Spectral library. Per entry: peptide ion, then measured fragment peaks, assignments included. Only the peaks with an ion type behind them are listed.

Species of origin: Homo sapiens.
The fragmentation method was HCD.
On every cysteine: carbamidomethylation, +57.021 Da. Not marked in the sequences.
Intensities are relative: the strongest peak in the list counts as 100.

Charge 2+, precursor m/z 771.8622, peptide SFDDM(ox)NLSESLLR
120.08; 10 immonium F
175.12; 19 y1
207.11; 62 a2
235.11; 19 b2
262.09; 4 int. M(ox)N
263.07; 3 int. DM(ox)
263.10; 3 int. FD
288.20; 12 y2
332.13; 2 b3-H2O
350.14; 9 b3
377.11; 4 int. DM(ox)N
401.29; 7 y3
465.16; 6 b4
488.32; 26 y4
492.14; 4 int. DDM(ox)N
539.78; 2 y9++
594.19; 4 b5-H2O
599.35; 2 y5-H2O
612.20; 3 b5
617.37; 19 y5
686.39; 6 y6-H2O
704.40; 100 y6
708.23; 3 b6-H2O
709.22; 4 b6-NH3
726.24; 3 b6
739.87; 5 precursor-CH4SO++
775.33; 3 b7-CH4SO
800.45; 3 y7-NH3
817.48; 31 y7
822.30; 3 b7-NH3
839.33; 5 b7
914.50; 5 y8-NH3
931.53; 39 y8
1014.56; 7 y9-CH4SO
1078.56; 9 y9
1129.59; 9 y10-CH4SO
1193.59; 11 y10
1244.62; 15 y11-CH4SO
1290.60; 3 y11-H2O
1308.62; 19 y11
Chance of being right: 99%